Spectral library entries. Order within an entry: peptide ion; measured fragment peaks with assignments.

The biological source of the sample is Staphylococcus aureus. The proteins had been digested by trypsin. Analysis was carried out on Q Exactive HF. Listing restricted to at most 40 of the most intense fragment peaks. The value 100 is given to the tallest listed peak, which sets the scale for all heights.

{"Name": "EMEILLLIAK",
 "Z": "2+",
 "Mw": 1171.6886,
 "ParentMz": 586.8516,
 "data": {"84.045": [12.2, "imm. E-H2O"],"84.081": [11.2, "imm. K-NH3"],"86.097": [100.0, "imm. L/I"],"102.055": [22.1, "a1"],"110.072": 9.4,"120.081": 19.8,"129.102": [11.3, "y1-H2O"],"130.086": [6.9, "y1-NH3"],"136.076": 7.9,"147.113": [15.4, "y1"],"167.082": 31.8,"169.133": 8.2,"175.119": 11.2,"185.092": 16.8,"187.108": 16.6,"197.129": 13.3,"199.181": 24.2,"201.124": [9.6, "y2-NH3"],"213.160": 8.7,"215.085": 8.4,"215.103": 56.4,"215.140": 14.1,"218.150": [15.8, "y2"],"227.175": 32.6,"233.095": [14.7, "a2"],"233.165": 8.0,"243.080": [8.8, "b2-H2O"],"243.134": 10.6,"251.139": 8.9,"283.165": 7.4,"303.548": 13.1,"328.187": 40.9,"331.234": [11.6, "y3"],"340.260": [17.5, "internal ILL"],"362.171": 9.7,"376.186": 9.3,"414.203": 6.9,"444.317": [10.9, "y4"],"557.401": [9.1, "y5"],"670.487": [13.6, "y6"]}}
Certainty: 99%

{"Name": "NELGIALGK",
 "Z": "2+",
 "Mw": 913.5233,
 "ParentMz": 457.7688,
 "data": {"70.066": 17.5,"72.081": 43.8,"84.045": [13.3, "imm. E-H2O"],"84.081": [27.4, "imm. K-NH3"],"86.097": [100.0, "imm. L/I"],"87.056": [29.5, "a1"],"88.040": 27.6,"102.055": [33.2, "imm. E"],"104.053": 8.7,"110.072": 11.8,"120.081": 67.3,"129.102": [38.0, "y1-H2O"],"130.086": [14.7, "y1-NH3"],"136.076": 7.0,"143.118": [34.9, "internal LG-CO"],"147.113": [27.9, "y1"],"157.061": 11.0,"169.134": 6.8,"171.076": 13.1,"171.113": [21.2, "internal LG"],"173.129": 8.9,"181.061": 13.8,"185.056": 12.4,"186.124": [16.7, "y2-H2O"],"197.129": 17.2,"199.071": 23.9,"204.134": [57.2, "y2"],"216.098": [50.2, "a2"],"226.082": [21.3, "b2-H2O"],"242.150": [37.3, "internal GIA"],"244.093": [31.1, "b2"],"284.197": [9.8, "internal LGI"],"299.171": 7.2,"317.218": [33.9, "y3"],"327.239": 7.5,"355.234": [13.9, "internal LGIA"],"388.255": [29.2, "y4"],"545.312": 9.5,"558.361": [26.5, "y6"],"671.445": [7.4, "y7"]}}
Certainty: 99%